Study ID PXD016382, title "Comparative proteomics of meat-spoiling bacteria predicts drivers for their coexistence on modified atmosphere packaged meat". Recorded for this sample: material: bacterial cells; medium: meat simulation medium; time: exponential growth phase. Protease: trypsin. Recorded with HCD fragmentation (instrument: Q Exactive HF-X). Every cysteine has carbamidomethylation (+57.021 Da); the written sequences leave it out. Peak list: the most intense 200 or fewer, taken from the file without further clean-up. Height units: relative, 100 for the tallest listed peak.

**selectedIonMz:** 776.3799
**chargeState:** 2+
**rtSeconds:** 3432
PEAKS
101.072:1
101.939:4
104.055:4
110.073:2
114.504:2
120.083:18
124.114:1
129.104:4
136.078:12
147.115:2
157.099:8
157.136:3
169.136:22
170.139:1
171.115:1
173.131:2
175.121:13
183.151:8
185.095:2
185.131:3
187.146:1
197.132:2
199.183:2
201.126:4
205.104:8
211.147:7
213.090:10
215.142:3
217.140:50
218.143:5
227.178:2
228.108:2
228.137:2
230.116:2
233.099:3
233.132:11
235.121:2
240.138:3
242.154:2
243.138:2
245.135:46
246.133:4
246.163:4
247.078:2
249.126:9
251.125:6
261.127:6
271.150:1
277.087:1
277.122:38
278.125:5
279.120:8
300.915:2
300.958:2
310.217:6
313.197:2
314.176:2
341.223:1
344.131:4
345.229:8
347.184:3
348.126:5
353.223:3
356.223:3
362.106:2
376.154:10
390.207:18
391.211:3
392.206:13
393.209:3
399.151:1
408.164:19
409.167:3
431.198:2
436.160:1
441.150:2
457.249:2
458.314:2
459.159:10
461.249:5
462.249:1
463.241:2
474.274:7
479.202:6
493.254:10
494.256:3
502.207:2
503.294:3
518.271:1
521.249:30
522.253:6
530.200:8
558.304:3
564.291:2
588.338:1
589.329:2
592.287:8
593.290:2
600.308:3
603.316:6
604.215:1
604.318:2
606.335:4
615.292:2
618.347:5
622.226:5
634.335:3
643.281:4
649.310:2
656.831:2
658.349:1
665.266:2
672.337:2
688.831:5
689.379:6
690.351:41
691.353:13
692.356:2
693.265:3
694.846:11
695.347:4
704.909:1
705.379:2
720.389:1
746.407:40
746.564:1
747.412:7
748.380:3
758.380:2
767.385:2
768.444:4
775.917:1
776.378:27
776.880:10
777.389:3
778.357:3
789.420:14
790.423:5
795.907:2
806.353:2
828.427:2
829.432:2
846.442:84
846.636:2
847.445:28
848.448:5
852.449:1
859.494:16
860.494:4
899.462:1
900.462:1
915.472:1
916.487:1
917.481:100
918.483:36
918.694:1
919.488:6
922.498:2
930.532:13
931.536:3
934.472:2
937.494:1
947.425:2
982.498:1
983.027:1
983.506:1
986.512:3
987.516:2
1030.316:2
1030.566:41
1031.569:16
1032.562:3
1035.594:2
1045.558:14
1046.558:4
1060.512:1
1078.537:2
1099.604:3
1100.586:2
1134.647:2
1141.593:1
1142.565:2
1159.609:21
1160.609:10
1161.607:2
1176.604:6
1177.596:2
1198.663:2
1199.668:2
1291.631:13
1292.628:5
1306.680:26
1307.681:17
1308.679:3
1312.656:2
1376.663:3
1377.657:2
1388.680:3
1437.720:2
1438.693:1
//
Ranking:
  YPDMDAIGACLGIR, 0.99
Molecular formula: C66H106N18O21S2
Theoretical neutral mass: 1550.7221 Da
Mass error: +14.9 ppm
Bonds covered: 12 of 13
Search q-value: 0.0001
Protein match: Cyclic-di-AMP phosphodiesterase (RAK27_13895, A0AAW9K1N6)
Location: 358-371
Species: Carnobacterium maltaromaticum
Fragment annotation: 104.055 [imm. M]; 136.078 [imm. Y]; 175.121 [y1]; 233.132 [a2]; 261.127 [b2]; 345.229 [y3]; 376.154 [b3]; 458.314 [y4]; 604.215 [b5-H2O]; 618.347 [y5]; 622.226 [b5]; 665.266 [a6]; 689.379 [y6]; 693.265 [b6]; 694.846 [y13++]; 695.347 [y13++ isotope]; 746.407 [y7]; 747.412 [y7 isotope]; 776.378 [prec++]; 776.880 [prec++ isotope]; 778.357 [a7]; 806.353 [b7]; 859.494 [y8]; 860.494 [y8 isotope]; 930.532 [y9]; 931.536 [y9 isotope]; 1045.558 [y10]; 1046.558 [y10 isotope]; 1176.604 [y11]; 1291.631 [y12]; 1292.628 [y12 isotope]; 1388.680 [y13]
Likely also present: IMFEIAGVSEEVAR, charge 2, m/z 775.91; its peaks: 245.135 [b2]; 392.206 [b3]; 474.274 [y4]; 521.249 [b4]; 603.316 [y5]; 634.335 [b5]; 690.351 [y6]; 705.379 [b6]; 789.420 [y7]; 846.442 [y8]; 917.481 [y9]; 1030.566 [y10]; 1159.609 [y11]; 1306.680 [y12]; 1437.720 [y13]